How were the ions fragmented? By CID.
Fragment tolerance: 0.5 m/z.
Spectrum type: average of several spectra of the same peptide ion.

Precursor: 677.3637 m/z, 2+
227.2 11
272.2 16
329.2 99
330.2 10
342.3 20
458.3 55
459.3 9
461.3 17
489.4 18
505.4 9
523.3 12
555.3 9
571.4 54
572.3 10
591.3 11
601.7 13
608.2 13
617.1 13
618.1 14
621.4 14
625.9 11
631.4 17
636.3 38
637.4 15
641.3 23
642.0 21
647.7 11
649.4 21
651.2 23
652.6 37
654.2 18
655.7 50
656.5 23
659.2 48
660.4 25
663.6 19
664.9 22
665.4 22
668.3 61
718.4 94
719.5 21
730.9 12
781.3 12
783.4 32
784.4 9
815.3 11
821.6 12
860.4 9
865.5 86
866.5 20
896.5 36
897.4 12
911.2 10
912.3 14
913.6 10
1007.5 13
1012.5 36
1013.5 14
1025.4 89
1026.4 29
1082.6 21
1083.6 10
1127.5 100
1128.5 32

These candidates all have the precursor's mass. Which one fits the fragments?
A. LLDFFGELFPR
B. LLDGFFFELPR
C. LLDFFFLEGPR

C

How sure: firm
Identified fragments: 227.2 b2; 272.2 y2; 329.2 y3; 342.3 b3; 458.3 y4; 459.3 y4 M+1; 461.3 a4; 489.4 b4; 571.4 y5; 572.3 y5 M+1; 636.3 b5; 637.4 b5 M+1; 668.3 precursor-H2O²⁺; 718.4 y6; 719.5 y6 M+1; 783.4 b6; 784.4 b6 M+1; 865.5 y7; 866.5 y7 M+1; 896.5 b7; 897.4 b7 M+1; 1007.5 b8-H2O; 1012.5 y8; 1013.5 y8 M+1; 1025.4 b8; 1026.4 b8 M+1; 1082.6 b9; 1083.6 b9 M+1; 1127.5 y9; 1128.5 y9 M+1